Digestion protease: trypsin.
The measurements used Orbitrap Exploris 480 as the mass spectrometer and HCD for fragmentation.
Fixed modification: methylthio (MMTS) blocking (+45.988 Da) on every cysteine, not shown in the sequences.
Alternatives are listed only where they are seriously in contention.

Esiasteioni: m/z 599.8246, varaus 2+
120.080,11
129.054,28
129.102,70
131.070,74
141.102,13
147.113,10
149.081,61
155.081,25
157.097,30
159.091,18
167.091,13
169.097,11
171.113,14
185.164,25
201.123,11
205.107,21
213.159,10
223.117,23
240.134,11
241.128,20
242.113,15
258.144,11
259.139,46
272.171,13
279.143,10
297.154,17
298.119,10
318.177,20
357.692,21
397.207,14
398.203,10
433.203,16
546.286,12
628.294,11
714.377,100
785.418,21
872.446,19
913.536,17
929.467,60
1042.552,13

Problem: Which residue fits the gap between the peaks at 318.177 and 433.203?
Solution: The gap amounts to 115.026; the matching residue is aspartate (D) at residue mass 115.027.

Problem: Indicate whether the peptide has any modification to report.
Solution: No, none.

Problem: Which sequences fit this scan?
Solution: GVLGSAPALDGNK
Confidence in the match: 99%
Close rivals: none

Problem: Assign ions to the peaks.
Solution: a_2 = 129.102, internal AP-CO = 141.102, y_1 = 147.113, b_2 = 157.097, internal AP = 169.097, internal LG = 171.113, internal VL-CO = 185.164, internal VL = 213.159, internal APA = 240.134, internal LGS = 258.144, y_3 = 318.177, y_7^2 = 357.692, internal PALD = 397.207, y_4 = 433.203, y_5 = 546.286, y_7 = 714.377, y_8 = 785.418, y_9 = 872.446, y_10 = 929.467, y_11 = 1042.552

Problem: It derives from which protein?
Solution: RNA helicase (Mp_5g21170, A0AAF6BKN8), residues 4 to 16; number of other genes with the same peptide: 1.

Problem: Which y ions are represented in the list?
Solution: y1, y3, y4, y5, y7, y8, y9, y10 and y11.